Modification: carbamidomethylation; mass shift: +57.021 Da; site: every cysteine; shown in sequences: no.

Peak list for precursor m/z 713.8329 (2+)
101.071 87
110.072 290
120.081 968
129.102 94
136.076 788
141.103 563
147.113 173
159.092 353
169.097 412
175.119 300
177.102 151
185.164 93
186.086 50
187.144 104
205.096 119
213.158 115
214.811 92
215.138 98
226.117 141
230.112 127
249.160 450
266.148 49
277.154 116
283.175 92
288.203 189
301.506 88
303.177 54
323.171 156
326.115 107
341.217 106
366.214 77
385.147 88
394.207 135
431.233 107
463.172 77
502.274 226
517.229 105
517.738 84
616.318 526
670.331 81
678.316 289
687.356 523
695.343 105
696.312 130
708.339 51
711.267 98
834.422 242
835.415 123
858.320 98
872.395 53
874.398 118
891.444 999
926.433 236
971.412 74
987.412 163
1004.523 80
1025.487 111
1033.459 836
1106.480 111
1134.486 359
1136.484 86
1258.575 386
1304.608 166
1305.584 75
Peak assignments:
- y2+, 326.115
- y3+, 463.172
- y8+, 1033.459
- y8++, 517.229
- y10+, 1258.575
- y11++, 678.316
- b2+, 169.097
- b3+, 266.148
- b4+, 394.207
- a2+, 141.103
- a4+, 366.214
- int PPQ, 323.171
- int PPFQTH, 708.339
- imm(Q), 101.071
- imm(H), 110.072
- imm(F), 120.081
Proposed sequence: APPQPPFQTHFC (very strong)
Formula: C66H91N17O17S
Monoisotopic mass: 1425.6500 Da
Error: +0.9 ppm
Backbone bonds with an ion: 6 of 11
Measured neutral mass: 1425.651 Da
Cleavage: one end was not made by the enzyme
Order not shown by the fragments: P5-T9, F11-C12

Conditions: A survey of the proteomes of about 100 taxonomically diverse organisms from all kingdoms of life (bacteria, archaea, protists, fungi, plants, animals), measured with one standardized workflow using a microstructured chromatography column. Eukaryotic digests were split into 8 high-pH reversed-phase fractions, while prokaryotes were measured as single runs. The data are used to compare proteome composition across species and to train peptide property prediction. Recorded for this sample: organism: Gallus gallus; fraction: high-pH fraction 7. Digestion enzyme: trypsin. Instrument: Q Exactive, HCD.